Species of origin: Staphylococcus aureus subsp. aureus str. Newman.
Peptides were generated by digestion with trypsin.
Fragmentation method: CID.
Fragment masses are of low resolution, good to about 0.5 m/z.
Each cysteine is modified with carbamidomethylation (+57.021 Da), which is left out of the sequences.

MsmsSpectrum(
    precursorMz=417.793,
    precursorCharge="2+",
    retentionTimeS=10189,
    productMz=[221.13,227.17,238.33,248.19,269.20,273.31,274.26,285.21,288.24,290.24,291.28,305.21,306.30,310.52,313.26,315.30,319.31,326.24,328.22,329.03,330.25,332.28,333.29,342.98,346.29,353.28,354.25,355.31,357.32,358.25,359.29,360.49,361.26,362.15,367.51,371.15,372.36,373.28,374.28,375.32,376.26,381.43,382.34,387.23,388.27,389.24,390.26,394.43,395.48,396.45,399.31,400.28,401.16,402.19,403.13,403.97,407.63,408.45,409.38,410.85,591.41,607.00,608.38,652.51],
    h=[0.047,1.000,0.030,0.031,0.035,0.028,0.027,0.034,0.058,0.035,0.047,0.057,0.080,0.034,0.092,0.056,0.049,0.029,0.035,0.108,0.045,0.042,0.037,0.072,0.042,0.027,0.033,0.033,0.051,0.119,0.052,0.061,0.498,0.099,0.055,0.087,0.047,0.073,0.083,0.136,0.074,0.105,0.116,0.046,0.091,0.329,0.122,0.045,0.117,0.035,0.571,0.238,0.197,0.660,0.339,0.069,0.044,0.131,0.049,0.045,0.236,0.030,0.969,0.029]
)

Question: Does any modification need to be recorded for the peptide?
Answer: Yes, the peptide carries a heavy SILAC label on K4 and a heavy SILAC label on K7.

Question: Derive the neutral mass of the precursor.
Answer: It comes to 833.571 Da, via (m/z − 1.00728) × 2.

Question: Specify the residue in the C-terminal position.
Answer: Lysine, i.e. K.

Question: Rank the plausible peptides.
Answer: IIAK(+8.01)VFK(+8.01)
Match probability: 90%
Alternatives: none

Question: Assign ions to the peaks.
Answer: 227.17: b2; 361.26: y6 2+; 591.41: y5-NH3; 608.38: y5

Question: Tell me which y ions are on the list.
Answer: y5 and y6.

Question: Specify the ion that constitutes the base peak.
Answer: The m/z 227.17 peak is b2, meaning the first 2 residues (II), charge 1+.

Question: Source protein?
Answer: DUF927 domain-containing protein (G0X02_03770, A0A6G4ISV9), residues 486 to 492 (not unique: other genes encoding it, 1).

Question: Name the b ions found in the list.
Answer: b2.